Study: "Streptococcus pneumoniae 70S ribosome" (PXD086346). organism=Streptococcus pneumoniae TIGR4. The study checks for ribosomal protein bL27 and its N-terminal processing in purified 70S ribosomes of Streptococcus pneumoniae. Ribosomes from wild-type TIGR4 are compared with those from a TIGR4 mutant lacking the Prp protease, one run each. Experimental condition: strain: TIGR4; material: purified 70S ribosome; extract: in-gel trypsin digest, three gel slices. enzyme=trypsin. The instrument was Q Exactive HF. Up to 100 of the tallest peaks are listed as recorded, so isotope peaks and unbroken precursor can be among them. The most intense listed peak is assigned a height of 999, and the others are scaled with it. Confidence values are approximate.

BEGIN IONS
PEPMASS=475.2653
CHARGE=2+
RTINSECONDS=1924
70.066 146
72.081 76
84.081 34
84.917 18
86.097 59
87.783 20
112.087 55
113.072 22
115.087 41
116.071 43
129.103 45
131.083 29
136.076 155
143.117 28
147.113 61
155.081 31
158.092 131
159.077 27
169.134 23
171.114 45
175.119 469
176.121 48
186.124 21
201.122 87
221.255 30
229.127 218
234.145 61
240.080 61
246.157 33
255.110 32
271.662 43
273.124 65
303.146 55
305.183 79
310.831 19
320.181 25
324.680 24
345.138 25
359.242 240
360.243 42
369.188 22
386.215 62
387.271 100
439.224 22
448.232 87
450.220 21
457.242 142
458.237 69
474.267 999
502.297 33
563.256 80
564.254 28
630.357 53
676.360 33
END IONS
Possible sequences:
* YRQDLVR (95%)
Modified residues: none; Chemical formula: C41H68N14O12; Error: +2.0 ppm; Matched intensity: 32%; Bonds covered: 4 of 6; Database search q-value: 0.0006; Organism: Streptococcus pneumoniae; Measured neutral mass: 948.516 Da
Interpreted peaks:
175.119	y1
387.271	y3
502.297	y4
630.357	y5
448.232	b3
563.256	b4
158.092	y1-NH3
303.146	b2-NH3
273.124	b4-H2O^2
72.081	immonium V
86.097	immonium L/I
112.087	immonium R-NH3
136.076	immonium Y
176.121	y1+i